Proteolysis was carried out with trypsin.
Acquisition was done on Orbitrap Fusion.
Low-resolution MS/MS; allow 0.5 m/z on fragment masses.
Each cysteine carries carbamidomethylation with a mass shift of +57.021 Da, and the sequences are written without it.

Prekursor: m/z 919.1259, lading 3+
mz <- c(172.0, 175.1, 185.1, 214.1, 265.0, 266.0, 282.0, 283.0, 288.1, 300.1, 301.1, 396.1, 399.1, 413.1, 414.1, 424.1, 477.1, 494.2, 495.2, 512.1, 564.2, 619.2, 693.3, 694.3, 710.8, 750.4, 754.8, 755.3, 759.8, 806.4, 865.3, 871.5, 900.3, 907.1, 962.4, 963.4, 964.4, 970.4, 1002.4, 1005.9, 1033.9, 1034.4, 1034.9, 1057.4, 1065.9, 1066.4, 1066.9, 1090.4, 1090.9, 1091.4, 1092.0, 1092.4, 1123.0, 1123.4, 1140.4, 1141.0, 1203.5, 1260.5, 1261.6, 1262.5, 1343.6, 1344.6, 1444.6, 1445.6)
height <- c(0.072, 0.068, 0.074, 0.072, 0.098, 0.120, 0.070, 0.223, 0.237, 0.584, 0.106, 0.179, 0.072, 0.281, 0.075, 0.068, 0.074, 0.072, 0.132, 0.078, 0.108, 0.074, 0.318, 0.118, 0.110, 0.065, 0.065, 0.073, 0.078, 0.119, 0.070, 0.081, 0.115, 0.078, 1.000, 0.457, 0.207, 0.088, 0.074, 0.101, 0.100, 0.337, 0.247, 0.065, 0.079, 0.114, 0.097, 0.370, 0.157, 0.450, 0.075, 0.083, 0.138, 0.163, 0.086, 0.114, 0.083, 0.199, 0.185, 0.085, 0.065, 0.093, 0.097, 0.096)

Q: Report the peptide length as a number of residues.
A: Peptide length = 25 residues.

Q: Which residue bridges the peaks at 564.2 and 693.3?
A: Delta = 129.1; match: glutamate (E) (residue mass 129.0).

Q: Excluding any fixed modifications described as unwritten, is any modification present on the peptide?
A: Yes (oxidation on M14).

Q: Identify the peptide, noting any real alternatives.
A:
1. NGQIVIGATYTETM(+15.99)GLKPGDEFEIR | 99%

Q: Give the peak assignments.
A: y8 at 962.4 | b3 at 300.1 | y8 M+1 at 963.4 | y9 at 1090.4 | y5 at 693.3 | b4 at 413.1 | y2 at 288.1 | b3-NH3 at 283.0 | y11 at 1260.5 | y11 M+1 at 1261.6 | b4-NH3 at 396.1 | y20++ at 1123.0 | b5-NH3 at 495.2 | y5 M+1 at 694.3 | y19++ at 1066.4 | y4 at 564.2 | y10 at 1203.5 | b5 at 512.1 | b4 M+1 at 414.1 | y17++ at 1002.4 | y13++ at 755.3 | b5-H2O at 494.2 | b2 at 172.0 | y3-H2O at 399.1 | b3-H2O at 282.0 | y7 at 865.3 | y1 at 175.1

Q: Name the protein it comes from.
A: Transcriptional regulator, AbrB family (Tery_0216, Q119W9), residues 85 to 109.

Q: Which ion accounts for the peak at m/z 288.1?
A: The m/z 288.1 peak is y2, meaning the last 2 residues (IR), charge 1+.

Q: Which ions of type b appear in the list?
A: b2, b3, b4 and b5.